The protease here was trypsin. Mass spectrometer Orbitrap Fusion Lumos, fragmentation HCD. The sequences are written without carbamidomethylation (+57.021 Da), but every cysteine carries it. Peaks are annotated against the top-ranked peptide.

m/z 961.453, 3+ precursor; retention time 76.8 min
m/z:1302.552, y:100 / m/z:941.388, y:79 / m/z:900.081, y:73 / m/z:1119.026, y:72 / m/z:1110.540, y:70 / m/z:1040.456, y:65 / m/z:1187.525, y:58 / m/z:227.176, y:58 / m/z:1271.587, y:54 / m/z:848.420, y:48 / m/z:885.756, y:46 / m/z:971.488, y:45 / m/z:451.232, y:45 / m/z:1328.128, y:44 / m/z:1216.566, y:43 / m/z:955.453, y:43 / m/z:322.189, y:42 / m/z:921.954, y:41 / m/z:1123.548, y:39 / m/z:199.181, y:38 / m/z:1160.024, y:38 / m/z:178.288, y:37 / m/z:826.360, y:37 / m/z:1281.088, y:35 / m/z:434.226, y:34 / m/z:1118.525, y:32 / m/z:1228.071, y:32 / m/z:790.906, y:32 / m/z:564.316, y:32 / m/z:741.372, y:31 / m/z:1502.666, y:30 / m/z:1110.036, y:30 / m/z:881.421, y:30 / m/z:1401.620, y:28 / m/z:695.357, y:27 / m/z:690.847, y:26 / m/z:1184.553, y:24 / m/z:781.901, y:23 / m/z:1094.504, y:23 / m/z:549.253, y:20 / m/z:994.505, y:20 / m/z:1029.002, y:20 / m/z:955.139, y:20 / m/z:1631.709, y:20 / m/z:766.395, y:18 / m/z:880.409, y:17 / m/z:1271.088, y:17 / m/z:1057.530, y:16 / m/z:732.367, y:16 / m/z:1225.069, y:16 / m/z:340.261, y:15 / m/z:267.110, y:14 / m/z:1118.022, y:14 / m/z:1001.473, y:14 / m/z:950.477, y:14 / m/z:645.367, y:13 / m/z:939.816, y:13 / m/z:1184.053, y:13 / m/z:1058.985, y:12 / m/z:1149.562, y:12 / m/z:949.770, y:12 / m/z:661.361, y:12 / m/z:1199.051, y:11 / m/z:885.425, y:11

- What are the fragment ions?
  m/z 1302.552: y11+
m/z 941.388: y8+
m/z 900.081: y23+++
m/z 1040.456: y9+
m/z 1187.525: y10+
m/z 848.420: b15++
m/z 971.488: b17++
m/z 451.232: b4+
m/z 1216.566: y21++
m/z 955.453: precursor-H2O+++
m/z 322.189: b3+
m/z 921.954: b16++
m/z 1123.548: b10+
m/z 1160.024: y20++
m/z 826.360: y7+
m/z 1281.088: y22++
m/z 434.226: y4+
m/z 790.906: b14++
m/z 564.316: b5+
m/z 741.372: b13++
m/z 1502.666: y13+
m/z 881.421: b8+
m/z 1401.620: y12+
m/z 695.357: b6+
m/z 690.847: b12++
m/z 781.901: b14-H2O++
m/z 1094.504: y19++
m/z 549.253: y5+
m/z 994.505: b9+
m/z 1029.002: b18++
m/z 1631.709: y14+
m/z 766.395: b7+
m/z 880.409: y15++
m/z 732.367: b13-H2O++
m/z 1225.069: b21++
m/z 267.110: int. HE
m/z 1001.473: y17++
m/z 1058.985: y18++

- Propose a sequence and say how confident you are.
  IAHELMADLEKETVDFVDNYDGTEK
How sure: 99%
Could also be: none in contention